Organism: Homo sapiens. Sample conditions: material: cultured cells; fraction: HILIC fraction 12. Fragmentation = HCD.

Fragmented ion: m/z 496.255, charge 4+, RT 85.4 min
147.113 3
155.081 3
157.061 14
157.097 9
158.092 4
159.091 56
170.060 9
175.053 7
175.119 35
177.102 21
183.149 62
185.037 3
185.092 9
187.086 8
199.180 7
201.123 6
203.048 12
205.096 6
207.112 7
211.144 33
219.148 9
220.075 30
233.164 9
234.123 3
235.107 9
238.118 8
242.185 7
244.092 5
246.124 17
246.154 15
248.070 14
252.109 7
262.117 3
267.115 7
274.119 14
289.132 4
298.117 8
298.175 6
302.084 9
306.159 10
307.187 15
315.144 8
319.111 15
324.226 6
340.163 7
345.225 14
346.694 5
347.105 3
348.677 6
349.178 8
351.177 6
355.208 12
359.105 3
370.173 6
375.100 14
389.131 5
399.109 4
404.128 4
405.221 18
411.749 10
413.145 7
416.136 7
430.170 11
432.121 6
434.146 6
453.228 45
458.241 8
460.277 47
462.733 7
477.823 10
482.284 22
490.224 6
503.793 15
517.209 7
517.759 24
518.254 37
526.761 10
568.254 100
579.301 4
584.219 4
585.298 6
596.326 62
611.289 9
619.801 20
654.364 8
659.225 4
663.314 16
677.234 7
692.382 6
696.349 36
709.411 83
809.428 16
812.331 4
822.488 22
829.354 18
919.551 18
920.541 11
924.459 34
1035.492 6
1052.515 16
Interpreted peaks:
175.119 → y1 +R
306.159 → y2 +M
453.228 → y3 +F
568.254 → y4 +D
696.349 → y5 +K
348.677 → y5(2+)
809.428 → y6 +L
405.221 → y6(2+)
924.459 → y7 +D
462.733 → y7(2+)
1052.515 → y8 +Q
526.761 → y8(2+)
619.801 → y9(2+) +W
663.314 → y10(2+) +S
158.092 → y1-NH3
289.132 → y2-NH3
340.163 → y5-NH3(2+)
1035.492 → y8-NH3
517.759 → y8-H2O(2+)
518.254 → y8-NH3(2+)
611.289 → y9-NH3(2+)
430.170 → internal-WQD
159.091 → imm(W)
Ranked matches:
1. NLSSRVSWQDLKDFMR: 0.99
Monoisotopic mass: 1980.9840 Da
Matched intensity: 36%
Protein: Serine/arginine-rich splicing factor 5 (SRSF5, Q13243)
Location: 114-129
Precursor neutral mass: 1980.991 Da
Stretches of unproven order: N1-V6